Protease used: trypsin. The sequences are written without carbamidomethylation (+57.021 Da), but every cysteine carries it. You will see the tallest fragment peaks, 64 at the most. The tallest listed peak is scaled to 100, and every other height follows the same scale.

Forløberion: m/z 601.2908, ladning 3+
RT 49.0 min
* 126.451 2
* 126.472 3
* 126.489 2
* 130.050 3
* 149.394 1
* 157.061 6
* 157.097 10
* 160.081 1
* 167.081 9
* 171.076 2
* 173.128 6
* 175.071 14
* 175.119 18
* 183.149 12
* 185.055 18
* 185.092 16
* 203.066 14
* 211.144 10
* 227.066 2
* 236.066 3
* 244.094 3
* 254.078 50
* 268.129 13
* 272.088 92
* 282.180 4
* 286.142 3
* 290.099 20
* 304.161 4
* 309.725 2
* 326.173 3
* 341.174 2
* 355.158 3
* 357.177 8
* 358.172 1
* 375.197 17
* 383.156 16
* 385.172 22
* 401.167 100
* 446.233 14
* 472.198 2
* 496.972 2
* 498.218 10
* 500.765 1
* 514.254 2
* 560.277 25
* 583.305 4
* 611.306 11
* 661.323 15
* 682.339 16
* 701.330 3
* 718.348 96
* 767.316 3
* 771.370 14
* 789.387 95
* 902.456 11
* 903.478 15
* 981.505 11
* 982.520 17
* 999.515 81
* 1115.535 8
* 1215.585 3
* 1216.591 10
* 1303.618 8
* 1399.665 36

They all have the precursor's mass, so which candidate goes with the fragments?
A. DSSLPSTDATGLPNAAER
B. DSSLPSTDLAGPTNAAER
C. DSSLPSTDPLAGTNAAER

C fits best. How many b and y ions match? 10 for A, 11 for B and 14 for C.

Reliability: almost certain
Matched peaks:
ion	m/z
int PSTD	401.167
y7	718.348
y8	789.387
b3-H2O	272.088
y10	999.515
y14	1399.665
y5	560.277
b4-H2O	385.172
b3	290.099
b2-H2O	185.055
y1	175.119
y3	375.197
int PS	185.092
y6	661.323
y4	446.233
a2	175.071
y8-H2O	771.370
b2	203.066
int LP-CO	183.149
y9	902.456
y10-H2O	981.505
int PSTDPL	611.306
int LP	211.144
int PSTDP	498.218
int PS-CO	157.097
int PS-H2O	167.081
y2	304.161
int PLA	282.180
y7-NH3	701.330
int DPL	326.173
y12	1215.585
y3-NH3	358.172